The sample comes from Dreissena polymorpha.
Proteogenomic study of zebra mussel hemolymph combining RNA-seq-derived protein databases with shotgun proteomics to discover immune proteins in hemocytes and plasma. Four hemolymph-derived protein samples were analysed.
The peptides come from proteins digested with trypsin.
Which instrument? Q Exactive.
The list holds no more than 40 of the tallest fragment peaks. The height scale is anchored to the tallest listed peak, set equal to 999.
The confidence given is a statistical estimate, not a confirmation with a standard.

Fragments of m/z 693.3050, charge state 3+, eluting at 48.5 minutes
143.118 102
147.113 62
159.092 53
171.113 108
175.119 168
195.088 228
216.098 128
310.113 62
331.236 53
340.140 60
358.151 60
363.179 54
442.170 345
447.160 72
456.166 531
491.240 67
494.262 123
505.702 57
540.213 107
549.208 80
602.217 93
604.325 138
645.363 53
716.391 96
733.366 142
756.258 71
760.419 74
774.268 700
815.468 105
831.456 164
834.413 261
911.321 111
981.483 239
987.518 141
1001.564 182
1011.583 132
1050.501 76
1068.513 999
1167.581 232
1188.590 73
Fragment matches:
| m/z | ion |
|---|---|
| 175.119 | y1 +R |
| 363.179 | y3 +GM |
| 491.240 | y4 +Q |
| 604.325 | y5 +I |
| 733.366 | y6 +E |
| 834.413 | y7 +T |
| 981.483 | y8 +F |
| 1068.513 | y9 +S |
| 1167.581 | y10 +V |
| 195.088 | b2 +HG |
| 358.151 | b3 +Y |
| 602.217 | b5 +ED |
| 774.268 | b7 +GD |
| 911.321 | b8 +H |
| 456.166 | b8++ |
| 505.702 | b9++ +V |
| 549.208 | b10++ +S |
| 1050.501 | y9-H2O |
| 340.140 | b3-H2O |
| 756.258 | b7-H2O |
| 447.160 | b8-H2O++ |
| 540.213 | b10-H2O++ |
| 310.113 | int. GDH |
Candidates:
1. HGYEDGDHVSFTEIQGMR: 0.99
PTMs: none; Formula: C88H128N26O31S; Theoretical neutral mass: 2076.8960 Da; Error: -1.3 ppm; Matched intensity: 70%; Cleavages seen: 13 of 17; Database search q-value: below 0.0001; Protein: E1 ubiquitin-activating enzyme (DPMN_121144, A0A9D4JP70); Location: 233-250; Organism: Dreissena polymorpha; Order taken from the database: H1-G2, E4-D5, G6-D7, G16-M17